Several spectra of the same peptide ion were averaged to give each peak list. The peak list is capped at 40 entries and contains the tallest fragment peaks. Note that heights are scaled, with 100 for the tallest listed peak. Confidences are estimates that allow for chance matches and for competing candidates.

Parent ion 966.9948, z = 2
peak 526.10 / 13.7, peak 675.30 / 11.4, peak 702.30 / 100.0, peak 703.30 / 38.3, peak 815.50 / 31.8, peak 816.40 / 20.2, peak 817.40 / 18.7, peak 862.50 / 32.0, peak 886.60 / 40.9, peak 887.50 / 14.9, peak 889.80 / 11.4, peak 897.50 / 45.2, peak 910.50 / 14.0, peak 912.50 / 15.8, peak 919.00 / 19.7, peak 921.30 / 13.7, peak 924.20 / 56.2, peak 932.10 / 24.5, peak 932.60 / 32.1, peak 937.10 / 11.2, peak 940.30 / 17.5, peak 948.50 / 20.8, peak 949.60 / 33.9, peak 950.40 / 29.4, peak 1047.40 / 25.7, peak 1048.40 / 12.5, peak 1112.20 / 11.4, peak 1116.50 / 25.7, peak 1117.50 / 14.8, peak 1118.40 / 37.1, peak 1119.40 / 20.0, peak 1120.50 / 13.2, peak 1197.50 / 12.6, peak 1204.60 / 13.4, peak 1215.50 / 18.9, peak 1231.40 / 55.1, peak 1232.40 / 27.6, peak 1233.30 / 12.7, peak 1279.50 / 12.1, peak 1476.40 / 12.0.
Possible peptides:
- DHC(cam)IQYMVAIPLLFGR: fairly high
PTMs: carbamidomethylation on C3
Molecular formula: C88H137N23O22S2
Monoisotopic mass: 1931.9750 Da
Protein match: 2-methylcitrate dehydratase (prpD, P77243)
Location: 345-360
Species: Escherichia coli
Annotated peaks:
peak 526.10 / 13.7 "b4", peak 675.30 / 11.4 "?", peak 702.30 / 100.0 "y6", peak 703.30 / 38.3 "y6 isotope", peak 815.50 / 31.8 "y7", peak 816.40 / 20.2 "y7 isotope", peak 817.40 / 18.7 "?", peak 862.50 / 32.0 "?", peak 886.60 / 40.9 "y8", peak 887.50 / 14.9 "y8 isotope", peak 889.80 / 11.4 "?", peak 897.50 / 45.2 "?", peak 910.50 / 14.0 "?", peak 912.50 / 15.8 "?", peak 919.00 / 19.7 "?", peak 921.30 / 13.7 "?", peak 924.20 / 56.2 "?", peak 932.10 / 24.5 "?", peak 932.60 / 32.1 "?", peak 937.10 / 11.2 "?", peak 940.30 / 17.5 "?", peak 948.50 / 20.8 "b7", peak 949.60 / 33.9 "?", peak 950.40 / 29.4 "?", peak 1047.40 / 25.7 "b8", peak 1048.40 / 12.5 "b8 isotope", peak 1112.20 / 11.4 "?", peak 1116.50 / 25.7 "y10", peak 1117.50 / 14.8 "y10 isotope", peak 1118.40 / 37.1 "b9", peak 1119.40 / 20.0 "b9 isotope", peak 1120.50 / 13.2 "?", peak 1197.50 / 12.6 "?", peak 1204.60 / 13.4 "?", peak 1215.50 / 18.9 "?", peak 1231.40 / 55.1 "b10", peak 1232.40 / 27.6 "b10 isotope", peak 1233.30 / 12.7 "?", peak 1279.50 / 12.1 "y11", peak 1476.40 / 12.0 "?".

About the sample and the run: The biological material was derived from Escherichia coli. Method used for fragmentation: CID. Expect fragment mass errors of up to 0.5 m/z.